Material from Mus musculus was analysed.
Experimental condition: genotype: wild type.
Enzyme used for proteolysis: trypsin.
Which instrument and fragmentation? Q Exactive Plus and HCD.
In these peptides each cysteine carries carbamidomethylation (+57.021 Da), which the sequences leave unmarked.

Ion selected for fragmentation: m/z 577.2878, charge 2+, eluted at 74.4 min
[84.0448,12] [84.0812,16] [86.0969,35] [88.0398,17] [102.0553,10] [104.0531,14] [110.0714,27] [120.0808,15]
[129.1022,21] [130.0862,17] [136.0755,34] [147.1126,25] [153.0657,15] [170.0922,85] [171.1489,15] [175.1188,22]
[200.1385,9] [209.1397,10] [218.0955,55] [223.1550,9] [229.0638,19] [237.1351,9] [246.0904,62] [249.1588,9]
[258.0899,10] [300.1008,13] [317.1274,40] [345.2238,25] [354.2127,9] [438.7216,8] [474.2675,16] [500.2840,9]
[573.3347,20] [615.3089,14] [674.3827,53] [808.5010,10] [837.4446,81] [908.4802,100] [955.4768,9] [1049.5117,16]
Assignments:
175.1188: y1
345.2238: y3
474.2675: y4
573.3347: y5
674.3827: y6
837.4446: y7
908.4802: y8
246.0904: b2
317.1274: b3
229.0638: b2-NH3
300.1008: b3-NH3
218.0955: a2
84.0448: imm E-H2O
86.0969: imm L/I
102.0553: imm E
104.0531: imm M
136.0755: imm Y
Possible peptides:
1. NMAYTVEGIR 0.99
Mods: none | Calculated monoisotopic mass: 1152.5597 Da | Precursor mass error: +1.1 ppm | Share of listed intensity explained: 61% | Bond coverage: 7 of 9 | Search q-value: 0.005 | Species: Mus musculus | Measured neutral mass: 1152.561 Da | Specificity: one end was not made by the enzyme | Stretches of unproven order: N1-M2, G8-I9